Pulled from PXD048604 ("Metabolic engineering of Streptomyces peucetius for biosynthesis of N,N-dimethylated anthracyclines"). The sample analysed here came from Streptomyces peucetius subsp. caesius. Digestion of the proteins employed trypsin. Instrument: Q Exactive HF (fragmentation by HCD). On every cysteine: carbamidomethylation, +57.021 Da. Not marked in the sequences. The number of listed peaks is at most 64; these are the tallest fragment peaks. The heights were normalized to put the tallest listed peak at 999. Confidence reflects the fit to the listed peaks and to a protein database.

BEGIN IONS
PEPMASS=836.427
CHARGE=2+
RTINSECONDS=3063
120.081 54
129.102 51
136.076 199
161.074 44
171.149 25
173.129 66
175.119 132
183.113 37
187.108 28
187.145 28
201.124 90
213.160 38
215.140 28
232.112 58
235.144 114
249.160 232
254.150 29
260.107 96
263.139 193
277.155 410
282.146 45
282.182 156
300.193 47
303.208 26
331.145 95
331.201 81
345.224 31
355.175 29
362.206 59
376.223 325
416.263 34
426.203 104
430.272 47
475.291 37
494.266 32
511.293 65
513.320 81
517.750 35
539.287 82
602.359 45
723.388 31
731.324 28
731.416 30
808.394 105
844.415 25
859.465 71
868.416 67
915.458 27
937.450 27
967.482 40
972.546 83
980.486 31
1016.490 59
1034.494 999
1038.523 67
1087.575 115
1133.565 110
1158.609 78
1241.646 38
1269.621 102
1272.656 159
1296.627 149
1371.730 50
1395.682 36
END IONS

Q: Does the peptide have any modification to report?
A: No modifications to list.

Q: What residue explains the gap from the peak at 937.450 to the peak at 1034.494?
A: Observed 97.044, residue mass 97.053, matched to proline (P).

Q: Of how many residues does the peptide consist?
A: Peptide length = 15 residues.

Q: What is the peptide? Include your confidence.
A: YLVYVPEGSMTGISR
Posterior probability: 99%
Also possible: -

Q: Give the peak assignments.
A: 136.08: immonium Y, 173.13: int(IS-CO), 175.12: y1, 183.11: int(IS-H2O), 201.12: int(IS), 213.16: int(LV), 235.14: int(VY-CO), 249.16: a2, 263.14: int(VY), 277.16: b2, 362.21: int(VYV), 376.22: b3, 475.29: int(LVYV), 511.29: a4, 517.75: y10(2+), 539.29: b4, 808.39: y8, 937.45: y9, 1016.49: y10-H2O, 1034.49: y10, 1133.57: y11, 1296.63: y12, 1395.68: y13